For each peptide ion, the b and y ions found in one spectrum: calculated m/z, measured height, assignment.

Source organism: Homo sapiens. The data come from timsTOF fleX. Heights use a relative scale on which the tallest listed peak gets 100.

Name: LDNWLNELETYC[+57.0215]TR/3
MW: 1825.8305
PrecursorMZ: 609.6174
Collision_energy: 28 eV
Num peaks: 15
300.134 37 y4^2
343.161 34 b3
436.197 24 y3
529.241 47 b4
593.264 37 y9^2
599.261 43 y4
642.325 28 b5
700.308 100 y5
742.846 18 y11^2
756.367 26 b6
829.351 41 y6
885.410 45 b7
942.435 22 y7
998.494 33 b8
1185.521 10 y9

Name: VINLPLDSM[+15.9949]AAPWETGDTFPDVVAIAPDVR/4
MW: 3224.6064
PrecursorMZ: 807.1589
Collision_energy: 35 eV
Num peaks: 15
389.214 26 y3
440.287 58 b4
486.267 72 y4
557.304 28 y5
576.325 100 y11^2
649.859 80 y12^2
670.388 96 y6
741.425 73 y7
840.494 43 y8
999.518 26 b9
1043.018 91 y19^2
1070.555 47 b10
1141.592 57 b11
1151.642 47 y11
1238.645 28 b12

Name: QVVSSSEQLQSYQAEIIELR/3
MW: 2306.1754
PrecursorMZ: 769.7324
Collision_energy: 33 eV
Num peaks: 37
288.203 10 y2
322.211 13 y5^2
327.203 14 b3
386.732 14 y6^2
414.235 10 b4
417.246 53 y3
422.250 23 y7^2
486.280 11 y8^2
501.267 10 b5
530.330 91 y4
567.811 42 y9^2
588.299 21 b6
611.327 24 y10^2
643.414 46 y5
675.357 39 y11^2
717.341 29 b7
731.899 11 y12^2
772.456 100 y6
795.928 22 y13^2
843.493 93 y7
845.400 57 b8
860.449 13 y14^2
903.965 10 y15^2
947.481 14 y16^2
958.484 52 b9
971.552 66 y8
990.997 20 y17^2
1040.531 22 y18^2
1086.543 25 b10
1090.066 15 y19^2
1134.615 29 y9
1173.575 29 b11
1221.647 40 y10
1336.638 8 b12
1349.706 11 y11
1464.697 7 b13
1535.734 12 b14

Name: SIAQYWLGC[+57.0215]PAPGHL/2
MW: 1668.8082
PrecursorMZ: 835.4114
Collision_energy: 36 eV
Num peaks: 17
326.182 100 y3
400.219 63 b4
423.235 43 y4
494.272 43 y5
563.282 32 b5
591.325 48 y6
749.362 50 b6
751.356 50 y7
808.377 79 y8
862.446 36 b7
919.467 16 b8
921.461 69 y9
1079.498 14 b9
1107.540 58 y10
1247.588 37 b11
1270.604 29 y11
1469.699 44 y13

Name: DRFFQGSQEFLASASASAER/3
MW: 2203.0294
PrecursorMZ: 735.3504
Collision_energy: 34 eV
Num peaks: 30
272.135 35 b2
304.162 20 y2
375.199 34 y3
419.696 32 b7^2
425.207 22 y9^2
462.231 18 y4
481.749 23 y10^2
533.268 56 y5
548.246 30 b9^2
566.272 15 b4
620.300 32 y6
621.781 69 b10^2
678.323 55 b11^2
691.337 41 y7
694.331 23 b5
713.841 29 b12^2
751.352 12 b6
757.357 28 b13^2
778.369 57 y8
792.876 33 b14^2
836.392 14 b15^2
838.384 8 b7
849.406 100 y9
962.490 8 y10
966.443 26 b8
1095.485 23 b9
1109.559 3 y11
1238.601 23 y12
1242.554 34 b10
1355.638 16 b11